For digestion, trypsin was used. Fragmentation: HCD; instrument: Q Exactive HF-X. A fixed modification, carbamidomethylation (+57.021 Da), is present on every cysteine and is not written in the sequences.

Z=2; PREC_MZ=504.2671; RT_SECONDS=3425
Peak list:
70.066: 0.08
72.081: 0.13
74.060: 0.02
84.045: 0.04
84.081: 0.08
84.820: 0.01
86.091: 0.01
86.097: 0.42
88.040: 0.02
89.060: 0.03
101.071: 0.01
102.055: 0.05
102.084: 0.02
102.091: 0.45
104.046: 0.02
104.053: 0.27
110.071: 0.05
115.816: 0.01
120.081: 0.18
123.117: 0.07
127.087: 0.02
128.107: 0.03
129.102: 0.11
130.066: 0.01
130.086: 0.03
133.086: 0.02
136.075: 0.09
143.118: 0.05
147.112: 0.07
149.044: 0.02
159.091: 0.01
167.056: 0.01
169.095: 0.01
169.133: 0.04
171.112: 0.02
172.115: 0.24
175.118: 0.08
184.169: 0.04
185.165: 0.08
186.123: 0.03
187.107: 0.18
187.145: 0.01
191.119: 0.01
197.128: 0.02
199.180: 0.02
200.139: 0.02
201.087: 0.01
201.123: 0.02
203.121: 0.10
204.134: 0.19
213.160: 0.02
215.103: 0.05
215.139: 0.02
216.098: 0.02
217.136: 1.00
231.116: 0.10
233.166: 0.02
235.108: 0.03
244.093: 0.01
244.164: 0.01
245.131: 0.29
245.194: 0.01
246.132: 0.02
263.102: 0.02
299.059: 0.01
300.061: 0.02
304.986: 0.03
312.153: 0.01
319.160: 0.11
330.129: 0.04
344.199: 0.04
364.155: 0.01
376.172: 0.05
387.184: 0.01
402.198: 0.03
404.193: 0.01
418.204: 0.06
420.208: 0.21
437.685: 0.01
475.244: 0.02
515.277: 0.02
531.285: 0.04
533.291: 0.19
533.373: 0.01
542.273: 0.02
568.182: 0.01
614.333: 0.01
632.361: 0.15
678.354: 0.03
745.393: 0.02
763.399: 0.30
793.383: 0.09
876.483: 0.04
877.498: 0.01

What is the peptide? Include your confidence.
MIMVITDGK (0.99)

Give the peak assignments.
147.112  y_1
204.134  y_2
319.160  y_3
420.208  y_4
533.291  y_5
632.361  y_6
763.399  y_7
876.483  y_8
245.131  b_2
376.172  b_3
475.244  b_4
129.102  y_1-H2O
130.086  y_1-NH3
186.123  y_2-H2O
187.107  y_2-NH3
402.198  y_4-H2O
515.277  y_5-H2O
745.393  y_7-H2O
217.136  a_2
185.165  internal VI-CO
187.145  internal IT-CO
197.128  internal IT-H2O
203.121  internal MV-CO
213.160  internal VI
215.139  internal IT
231.116  internal MV
344.199  internal IMV
387.184  internal ITDG
72.081  immonium V
74.060  immonium T
84.081  immonium K-NH3
86.097  immonium L/I
88.040  immonium D
104.053  immonium M

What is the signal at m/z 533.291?
The peak at m/z 533.291 is y_5: the last 5 residues (ITDGK), charge 1+.